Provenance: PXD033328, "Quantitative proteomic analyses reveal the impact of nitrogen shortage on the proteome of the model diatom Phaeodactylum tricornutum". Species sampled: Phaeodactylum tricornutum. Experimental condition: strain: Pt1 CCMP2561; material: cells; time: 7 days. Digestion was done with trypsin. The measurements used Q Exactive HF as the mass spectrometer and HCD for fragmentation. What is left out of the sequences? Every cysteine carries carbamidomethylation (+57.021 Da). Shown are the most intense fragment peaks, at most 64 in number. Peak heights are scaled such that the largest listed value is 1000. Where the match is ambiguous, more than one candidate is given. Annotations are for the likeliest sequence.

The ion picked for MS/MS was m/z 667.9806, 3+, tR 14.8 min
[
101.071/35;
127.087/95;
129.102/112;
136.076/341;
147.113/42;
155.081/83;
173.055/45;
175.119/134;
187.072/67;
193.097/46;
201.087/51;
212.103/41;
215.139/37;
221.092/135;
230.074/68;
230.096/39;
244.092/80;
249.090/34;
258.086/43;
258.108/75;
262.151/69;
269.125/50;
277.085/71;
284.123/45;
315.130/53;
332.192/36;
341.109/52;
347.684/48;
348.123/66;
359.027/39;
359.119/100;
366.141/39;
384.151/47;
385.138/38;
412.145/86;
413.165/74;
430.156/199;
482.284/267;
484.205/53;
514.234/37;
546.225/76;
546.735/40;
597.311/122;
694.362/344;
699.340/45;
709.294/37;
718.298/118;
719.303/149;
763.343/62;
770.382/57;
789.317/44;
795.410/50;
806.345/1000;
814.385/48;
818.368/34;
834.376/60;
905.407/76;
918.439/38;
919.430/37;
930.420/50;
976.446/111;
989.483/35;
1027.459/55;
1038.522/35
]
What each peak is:
imm Y	136.08
y(1)	175.12
a(2)	193.10
internal GGP	212.10
b(2)	221.09
internal GGPG	269.13
y(6)++	347.68
y(4)	482.28
y(5)	597.31
y(6)	694.36
y(7)	795.41
y(16)++	814.39
b(19)-H2O++	905.41
y(9)	1038.52
Sequences that fit: {"YGGPGGSASTEDKTPN(+0.98)GHLR": "90%"}
Modified residues: deamidation on N16
Theoretical neutral mass: 2000.9188 Da
Cleavages seen: 8 of 19
Protein: Plant heme peroxidase family profile domain-containing protein (PHATRDRAFT_47395, B7G386)
Organism: Phaeodactylum tricornutum
Measured neutral mass: 2000.920 Da
Stretches of unproven order: Y1-G2, G3-P4, G5-E11, D12-K13, G17-L19